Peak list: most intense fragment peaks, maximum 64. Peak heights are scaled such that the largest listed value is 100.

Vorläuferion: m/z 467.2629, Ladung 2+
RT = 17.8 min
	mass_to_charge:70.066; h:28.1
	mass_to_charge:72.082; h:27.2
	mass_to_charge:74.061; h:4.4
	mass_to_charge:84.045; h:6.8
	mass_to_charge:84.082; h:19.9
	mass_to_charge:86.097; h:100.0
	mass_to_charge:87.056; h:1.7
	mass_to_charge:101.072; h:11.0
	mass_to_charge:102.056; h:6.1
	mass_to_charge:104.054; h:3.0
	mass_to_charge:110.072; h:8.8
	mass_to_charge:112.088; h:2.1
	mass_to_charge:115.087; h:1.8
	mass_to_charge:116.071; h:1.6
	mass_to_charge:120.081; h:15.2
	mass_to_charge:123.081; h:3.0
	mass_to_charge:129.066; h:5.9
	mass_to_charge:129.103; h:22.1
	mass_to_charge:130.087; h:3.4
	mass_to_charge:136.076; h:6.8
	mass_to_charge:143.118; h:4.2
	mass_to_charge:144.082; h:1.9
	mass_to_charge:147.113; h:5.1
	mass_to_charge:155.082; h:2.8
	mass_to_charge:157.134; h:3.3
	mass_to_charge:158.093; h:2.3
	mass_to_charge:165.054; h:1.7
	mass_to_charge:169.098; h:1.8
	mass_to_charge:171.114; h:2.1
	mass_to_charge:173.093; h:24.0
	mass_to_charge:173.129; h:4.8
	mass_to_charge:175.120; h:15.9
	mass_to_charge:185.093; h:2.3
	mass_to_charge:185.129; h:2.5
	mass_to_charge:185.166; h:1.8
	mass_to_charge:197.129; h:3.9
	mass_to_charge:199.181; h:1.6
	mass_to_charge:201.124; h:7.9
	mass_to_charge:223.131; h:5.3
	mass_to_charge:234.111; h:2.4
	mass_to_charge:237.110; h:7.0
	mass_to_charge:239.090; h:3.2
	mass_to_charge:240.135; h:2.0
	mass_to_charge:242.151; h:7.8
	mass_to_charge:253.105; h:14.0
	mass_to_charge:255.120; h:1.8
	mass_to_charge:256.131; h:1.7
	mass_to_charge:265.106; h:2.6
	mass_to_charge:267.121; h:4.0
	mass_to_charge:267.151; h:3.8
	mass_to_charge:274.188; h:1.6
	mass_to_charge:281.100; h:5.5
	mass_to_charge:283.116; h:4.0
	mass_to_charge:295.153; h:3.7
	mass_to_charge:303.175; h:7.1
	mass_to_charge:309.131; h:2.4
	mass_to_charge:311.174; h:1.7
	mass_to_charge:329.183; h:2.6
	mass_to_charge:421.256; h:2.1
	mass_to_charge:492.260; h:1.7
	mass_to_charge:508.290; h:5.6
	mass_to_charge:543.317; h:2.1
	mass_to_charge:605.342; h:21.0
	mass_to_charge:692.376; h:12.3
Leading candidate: GALSPSFVR
Conf.: high, 99%
Alternative assignments: none found
Intensity explained: 58%
Cleavages seen: 7 of 8
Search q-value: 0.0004
From protein: Diaminopimelate epimerase (dapF, A0A0K2G7Y1)
Position in protein: 278-286
Species: Nitrospira moscoviensis
Precursor neutral mass: 932.511 Da
Stretches of unproven order: G1-A2
Assignments:
y1: 175.12
y2: 274.19
y3: 421.26
y4: 508.29
y5: 605.34
y5²⁺: 303.18
y6: 692.38
b2: 129.07
b3: 242.15
b4: 329.18
y1-NH3: 158.09
b4-H2O: 311.17
a2: 101.07
int(AL-CO): 157.13
int(LS-CO): 173.13
int(SP): 185.09
int(AL): 185.13
int(LS): 201.12
imm. P: 70.07
imm. V: 72.08
imm. L/I: 86.10
imm. R-NH3: 112.09
imm. F: 120.08

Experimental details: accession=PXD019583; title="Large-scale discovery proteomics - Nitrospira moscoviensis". Taxonomy: Nitrospira moscoviensis. The sample: strain: M-1; genome: NZ_CP011801.1; material: cells; medium: NOB mineral salts medium with nitrite; setting: membrane bioreactor, steady state; extract: membrane protein fraction (DDM solubilised). Digestion: trypsin. Acquisition was done on Q Exactive.